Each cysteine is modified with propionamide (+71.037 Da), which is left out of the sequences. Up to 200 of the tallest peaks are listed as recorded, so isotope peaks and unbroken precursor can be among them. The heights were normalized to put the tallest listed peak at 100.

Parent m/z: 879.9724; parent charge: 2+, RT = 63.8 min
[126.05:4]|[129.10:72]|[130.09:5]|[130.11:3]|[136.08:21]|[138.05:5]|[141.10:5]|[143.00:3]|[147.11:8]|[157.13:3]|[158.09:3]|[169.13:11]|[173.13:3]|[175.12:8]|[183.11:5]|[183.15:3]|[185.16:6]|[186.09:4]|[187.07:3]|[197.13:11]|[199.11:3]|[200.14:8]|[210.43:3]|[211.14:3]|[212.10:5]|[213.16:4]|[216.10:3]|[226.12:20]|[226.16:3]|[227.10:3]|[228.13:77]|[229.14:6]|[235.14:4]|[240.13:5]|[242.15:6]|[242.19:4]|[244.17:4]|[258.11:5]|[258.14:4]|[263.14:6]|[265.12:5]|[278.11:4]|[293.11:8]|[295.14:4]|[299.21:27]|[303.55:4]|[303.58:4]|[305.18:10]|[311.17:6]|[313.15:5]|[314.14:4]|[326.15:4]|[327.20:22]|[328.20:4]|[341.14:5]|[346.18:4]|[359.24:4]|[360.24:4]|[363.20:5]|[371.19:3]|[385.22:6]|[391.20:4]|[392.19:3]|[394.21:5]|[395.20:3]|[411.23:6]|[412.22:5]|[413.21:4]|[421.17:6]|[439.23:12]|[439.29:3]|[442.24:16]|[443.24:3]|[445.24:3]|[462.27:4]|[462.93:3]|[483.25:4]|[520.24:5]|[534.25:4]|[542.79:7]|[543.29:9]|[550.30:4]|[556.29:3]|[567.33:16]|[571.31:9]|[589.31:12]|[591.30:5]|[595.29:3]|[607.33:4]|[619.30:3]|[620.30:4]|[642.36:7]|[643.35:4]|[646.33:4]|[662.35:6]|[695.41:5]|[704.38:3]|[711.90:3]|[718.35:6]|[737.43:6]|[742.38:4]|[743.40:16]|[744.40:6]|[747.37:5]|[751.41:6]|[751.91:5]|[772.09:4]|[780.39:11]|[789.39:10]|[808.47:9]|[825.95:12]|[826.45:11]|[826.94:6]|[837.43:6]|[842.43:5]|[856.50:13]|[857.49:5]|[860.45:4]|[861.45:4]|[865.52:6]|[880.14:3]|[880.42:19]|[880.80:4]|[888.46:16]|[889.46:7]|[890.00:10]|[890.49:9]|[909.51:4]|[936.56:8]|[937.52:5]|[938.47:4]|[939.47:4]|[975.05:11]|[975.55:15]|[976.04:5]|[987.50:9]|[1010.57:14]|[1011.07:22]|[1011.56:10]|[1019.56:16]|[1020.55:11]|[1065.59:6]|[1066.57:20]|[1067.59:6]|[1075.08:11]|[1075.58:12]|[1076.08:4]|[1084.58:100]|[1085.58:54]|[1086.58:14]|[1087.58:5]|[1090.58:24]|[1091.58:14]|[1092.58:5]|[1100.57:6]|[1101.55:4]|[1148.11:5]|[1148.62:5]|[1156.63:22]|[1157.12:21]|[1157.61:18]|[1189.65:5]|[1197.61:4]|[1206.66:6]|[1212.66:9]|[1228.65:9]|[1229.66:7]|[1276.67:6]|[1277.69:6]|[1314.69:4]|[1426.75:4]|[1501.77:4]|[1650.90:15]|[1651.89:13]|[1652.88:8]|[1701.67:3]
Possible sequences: {"GSLPQSVAYLTAPDLAR": "90%"}
Modifications: none; Formula: C78H127N21O25; Calculated mass: 1757.9312 Da; Error: -0.5 ppm; Matched intensity: 12%; Cleavages seen: 11 of 16; Protein: Acyl-coenzyme A oxidase (ACOX2, A0AAA9TCA5); Residues: 469-485; Organism: Bos taurus; Measured neutral mass: 1757.930 Da
Assigned peaks: 136.08 = imm(Y), 158.09 = y1-NH3, 175.12 = y1, 240.13 = b3-H2O, 258.14 = b3, 359.24 = y3, 483.25 = b5, 571.31 = y5, 642.36 = y6, 743.40 = y7, 744.40 = y7 isotope, 751.41 = y14 2+, 751.91 = y14 2+ isotope, 856.50 = y8, 1019.56 = y9, 1090.58 = y10, 1091.58 = y10 isotope, 1092.58 = y10 2nd isotope, 1100.57 = b11-NH3, 1189.65 = y11, 1276.67 = y12, 1501.77 = y14

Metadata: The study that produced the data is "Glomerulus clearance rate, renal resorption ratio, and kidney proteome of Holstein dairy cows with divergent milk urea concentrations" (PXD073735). Organism: Bos taurus. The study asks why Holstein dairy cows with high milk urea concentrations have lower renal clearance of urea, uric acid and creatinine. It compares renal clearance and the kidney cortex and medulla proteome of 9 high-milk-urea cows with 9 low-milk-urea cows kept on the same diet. Proteins were digested with trypsin. Data were collected on Q Exactive HF.